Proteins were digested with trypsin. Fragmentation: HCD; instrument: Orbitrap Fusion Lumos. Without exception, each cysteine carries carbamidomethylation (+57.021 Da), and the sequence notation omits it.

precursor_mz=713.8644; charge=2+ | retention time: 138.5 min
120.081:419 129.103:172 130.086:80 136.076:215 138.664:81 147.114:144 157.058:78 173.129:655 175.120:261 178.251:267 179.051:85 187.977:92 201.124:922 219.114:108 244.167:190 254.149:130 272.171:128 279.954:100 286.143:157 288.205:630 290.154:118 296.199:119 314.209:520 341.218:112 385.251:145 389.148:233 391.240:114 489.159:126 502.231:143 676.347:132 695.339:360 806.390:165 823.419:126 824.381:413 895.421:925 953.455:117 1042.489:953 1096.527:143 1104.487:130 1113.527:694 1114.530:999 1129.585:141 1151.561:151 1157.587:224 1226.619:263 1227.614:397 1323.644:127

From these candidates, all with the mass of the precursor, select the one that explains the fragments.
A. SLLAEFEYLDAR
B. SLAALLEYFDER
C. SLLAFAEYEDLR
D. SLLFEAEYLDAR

The answer is SLLAFAEYEDLR, option C.

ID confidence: 0.99
Matched peaks:
* 1042.489 = y8
* 895.421 = y7
* 201.124 = b2
* 1113.527 = y9
* 173.129 = a2
* 288.205 = y2
* 314.209 = b3
* 120.081 = immonium F
* 824.381 = y6
* 1227.614 = y10 13C
* 695.339 = y5
* 1226.619 = y10
* 175.120 = y1
* 136.076 = immonium Y
* 385.251 = b4
* 296.199 = b3-18
* 219.114 = int AF